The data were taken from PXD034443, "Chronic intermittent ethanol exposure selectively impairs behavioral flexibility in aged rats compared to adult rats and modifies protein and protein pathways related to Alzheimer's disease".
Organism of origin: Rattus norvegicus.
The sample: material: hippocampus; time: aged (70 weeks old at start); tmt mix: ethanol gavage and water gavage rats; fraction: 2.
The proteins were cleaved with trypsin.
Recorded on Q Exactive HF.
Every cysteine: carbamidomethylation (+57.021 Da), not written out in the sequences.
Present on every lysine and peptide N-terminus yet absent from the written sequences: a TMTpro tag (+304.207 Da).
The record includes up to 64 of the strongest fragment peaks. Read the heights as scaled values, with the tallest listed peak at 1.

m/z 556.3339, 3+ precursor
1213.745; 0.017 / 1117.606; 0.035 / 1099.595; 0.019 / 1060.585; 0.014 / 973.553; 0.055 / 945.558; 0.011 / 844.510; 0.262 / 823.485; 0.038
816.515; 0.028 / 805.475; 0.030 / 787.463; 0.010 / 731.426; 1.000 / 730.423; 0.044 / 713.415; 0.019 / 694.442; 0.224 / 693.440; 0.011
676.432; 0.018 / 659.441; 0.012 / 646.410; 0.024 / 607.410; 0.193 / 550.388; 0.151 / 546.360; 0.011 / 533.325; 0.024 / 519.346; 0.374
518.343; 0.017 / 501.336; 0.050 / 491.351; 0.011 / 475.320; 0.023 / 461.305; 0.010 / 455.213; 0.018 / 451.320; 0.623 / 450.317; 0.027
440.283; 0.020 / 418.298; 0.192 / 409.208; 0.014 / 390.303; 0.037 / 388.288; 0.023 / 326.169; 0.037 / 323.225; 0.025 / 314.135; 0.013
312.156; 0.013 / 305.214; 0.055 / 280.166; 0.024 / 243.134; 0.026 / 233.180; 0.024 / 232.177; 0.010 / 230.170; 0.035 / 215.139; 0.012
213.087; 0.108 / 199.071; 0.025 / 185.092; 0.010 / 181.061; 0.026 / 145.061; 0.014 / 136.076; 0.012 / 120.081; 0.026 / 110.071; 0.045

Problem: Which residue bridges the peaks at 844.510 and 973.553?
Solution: The two peaks differ by 129.043; this matches glutamate (E), residue mass 129.043.

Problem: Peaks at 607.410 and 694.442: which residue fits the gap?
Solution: Gap 87.032: serine (S), residue mass 87.032.

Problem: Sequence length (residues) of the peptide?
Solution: 10 residues in total.

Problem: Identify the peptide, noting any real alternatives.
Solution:
  ITPDLESGVK, very high, 99%

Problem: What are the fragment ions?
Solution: {"y1 +K": 451.32, "y2 +V": 550.39, "y3 +G": 607.41, "y4 +S": 694.44, "y5 +E": 823.49, "b1 +I": 418.30, "b2 +T": 519.35, "b4 +PD": 731.43, "b5 +L": 844.51, "b6 +E": 973.55, "b7 +S": 1060.59, "b8 +G": 1117.61, "y4-H2O": 676.43, "y5-H2O": 805.48, "b2-H2O": 501.34, "b4-H2O": 713.42, "b8-H2O": 1099.60, "a1": 390.30, "a2": 491.35, "a5": 816.52, "a6": 945.56, "int SG": 145.06, "int PD-CO": 185.09, "int PD": 213.09, "int LE-CO": 215.14, "int LE": 243.13, "int TPD": 314.14, "int PDL": 326.17, "int PDLE": 455.21, "cleaved tag": 305.21}